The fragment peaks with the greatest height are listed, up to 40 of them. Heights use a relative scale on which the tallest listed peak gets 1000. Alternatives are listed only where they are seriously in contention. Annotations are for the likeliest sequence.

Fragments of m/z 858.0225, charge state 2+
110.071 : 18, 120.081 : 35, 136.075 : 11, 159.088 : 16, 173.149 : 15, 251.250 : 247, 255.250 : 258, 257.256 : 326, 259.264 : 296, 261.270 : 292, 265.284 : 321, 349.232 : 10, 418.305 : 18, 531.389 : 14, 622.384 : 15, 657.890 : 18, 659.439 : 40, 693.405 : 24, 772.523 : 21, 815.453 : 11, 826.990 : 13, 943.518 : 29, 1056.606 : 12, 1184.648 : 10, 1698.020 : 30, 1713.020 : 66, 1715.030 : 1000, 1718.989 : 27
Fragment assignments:
m/z 622.384: y3
m/z 943.518: y6
m/z 1056.606: y7
m/z 1184.648: y8
m/z 418.305: b1
m/z 531.389: b2
m/z 659.439: b3
m/z 772.523: b4
m/z 1715.030: parent
m/z 120.081: immonium F
Interpretation: (+304.21)-LLQISSFNGK(+304.21), probability 0.90
Theoretical neutral mass: 1714.0275 Da; Precursor error: +1.7 ppm; Matched intensity: 37%; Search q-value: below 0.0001

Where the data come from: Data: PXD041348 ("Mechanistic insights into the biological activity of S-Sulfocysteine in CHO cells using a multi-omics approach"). This one is from Cricetulus griseus. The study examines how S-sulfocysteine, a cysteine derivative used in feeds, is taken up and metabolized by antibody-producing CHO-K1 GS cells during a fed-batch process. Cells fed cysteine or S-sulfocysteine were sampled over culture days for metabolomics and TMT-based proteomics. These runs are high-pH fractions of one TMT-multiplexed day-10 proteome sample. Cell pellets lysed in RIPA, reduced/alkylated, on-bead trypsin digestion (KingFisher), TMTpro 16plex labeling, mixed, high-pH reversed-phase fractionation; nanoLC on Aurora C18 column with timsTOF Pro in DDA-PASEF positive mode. Sample conditions: run type: fraction series; strain: CHO-K1 GS; material: cells; extract: tryptic peptides, high pH reversed-phase fraction; fraction: fraction 4. The digestion used trypsin. Spectra were acquired on timsTOF Pro.